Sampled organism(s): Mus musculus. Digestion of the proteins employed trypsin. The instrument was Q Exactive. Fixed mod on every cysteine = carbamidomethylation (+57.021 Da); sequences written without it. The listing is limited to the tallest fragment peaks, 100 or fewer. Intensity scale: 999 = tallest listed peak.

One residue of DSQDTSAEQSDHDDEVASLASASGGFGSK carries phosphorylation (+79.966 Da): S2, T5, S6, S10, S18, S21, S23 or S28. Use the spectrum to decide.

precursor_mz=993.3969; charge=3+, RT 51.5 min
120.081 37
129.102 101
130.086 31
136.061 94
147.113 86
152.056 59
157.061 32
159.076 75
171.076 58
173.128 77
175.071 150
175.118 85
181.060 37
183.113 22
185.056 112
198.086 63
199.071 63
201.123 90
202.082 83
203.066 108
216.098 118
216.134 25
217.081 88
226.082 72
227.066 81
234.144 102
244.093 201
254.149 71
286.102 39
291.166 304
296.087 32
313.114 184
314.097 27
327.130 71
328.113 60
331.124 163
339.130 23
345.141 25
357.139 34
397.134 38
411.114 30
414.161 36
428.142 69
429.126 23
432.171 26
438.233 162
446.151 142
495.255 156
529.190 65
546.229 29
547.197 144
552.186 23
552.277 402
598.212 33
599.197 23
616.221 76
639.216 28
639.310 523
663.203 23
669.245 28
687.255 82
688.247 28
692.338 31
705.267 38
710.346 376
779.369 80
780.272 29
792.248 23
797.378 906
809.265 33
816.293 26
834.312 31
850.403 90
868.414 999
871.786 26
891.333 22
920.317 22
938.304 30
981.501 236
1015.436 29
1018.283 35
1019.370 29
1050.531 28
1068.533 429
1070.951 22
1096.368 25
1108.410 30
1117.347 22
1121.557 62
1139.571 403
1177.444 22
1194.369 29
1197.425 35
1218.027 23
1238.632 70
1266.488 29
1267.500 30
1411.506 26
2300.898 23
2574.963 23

With the modification on S10 there is a fit to b(7) at 705.267 and b(8) at 834.312; with it on S6 there is not. S10 fits b(5) at 547.197, b(7) at 705.267 and b(8) at 834.312; the alternative, T5, fails to. Modification at S10 explains b(3) at 331.124, b(4) at 446.151 and b(5) at 547.197; modification at S2 does not. The modification is assigned to S10: DSQDTSAEQS(+79.97)DHDDEVASLASASGGFGSK.

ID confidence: near certain, 99%
Peak labels: 120.081 immonium F | 129.102 y(1)-H2O | 130.086 y(1)-NH3 | 147.113 y(1) | 159.076 int(SA) | 173.128 int(SL-CO) | 175.071 a(2) | 183.113 int(SL-H2O) | 185.056 b(2)-H2O | 198.086 int(SQ-H2O) | 199.071 int(DT-H2O) | 201.123 int(SL) | 202.082 int(SGG) | 203.066 b(2) | 216.098 int(SQ) | 216.134 y(2)-H2O | 217.081 int(DT) | 234.144 y(2) | 244.093 int(QD) | 291.166 y(3) | 313.114 b(3)-H2O | 314.097 b(3)-NH3 | 327.130 int(QDT-H2O) | 331.124 b(3) | 345.141 int(QDT) | 428.142 b(4)-H2O | 429.126 b(4)-NH3 | 432.171 int(SQDT) | 438.233 y(4) | 446.151 b(4) | 495.255 y(5) | 529.190 b(5)-H2O | 547.197 b(5) | 552.277 y(6) | 616.221 b(6)-H2O | 639.310 y(7) | 687.255 b(7)-H2O | 688.247 b(7)-NH3 | 692.338 y(8)-H2O | 705.267 b(7) | 710.346 y(8) | 779.369 y(9)-H2O | 797.378 y(9) | 816.293 b(8)-H2O | 834.312 b(8) | 850.403 y(10)-H2O | 868.414 y(10) | 920.317 b(16)^2 | 981.501 y(11) | 1068.533 y(12) | 1121.557 y(13)-H2O | 1139.571 y(13) | 1218.027 y(25)-H3PO4^2 | 1238.632 y(14)